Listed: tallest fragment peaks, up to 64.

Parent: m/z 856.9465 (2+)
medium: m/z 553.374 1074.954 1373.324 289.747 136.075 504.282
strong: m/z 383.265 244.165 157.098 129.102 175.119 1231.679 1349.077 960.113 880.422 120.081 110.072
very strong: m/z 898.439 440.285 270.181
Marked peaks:
898.439,y8
440.285,b4
270.181,b2
383.265,b3
157.098,b1
129.102,a1
880.422,y8-H2O
110.072,immonium H
553.374,b5
136.075,immonium Y
Call: [Carbamyl]-LILGLMMPPAHYDAK (0.40)
Precursor neutral mass: 1711.878 Da

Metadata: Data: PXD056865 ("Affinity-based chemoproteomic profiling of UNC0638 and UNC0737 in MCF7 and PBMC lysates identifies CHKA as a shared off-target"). In terms of species, the sample is from Homo sapiens. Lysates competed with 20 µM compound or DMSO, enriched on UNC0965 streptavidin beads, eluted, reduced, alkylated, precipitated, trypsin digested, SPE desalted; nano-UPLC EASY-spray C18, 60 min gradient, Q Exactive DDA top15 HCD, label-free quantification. The sample: strain: MCF7; material: whole cell lysate; extract: affinity pull-down on immobilised UNC0965 (biotinylated UNC0638). Digestion: trypsin. The instrument was Q Exactive. Where isotope peaks gave a fragment's charge, it was converted to its singly charged m/z.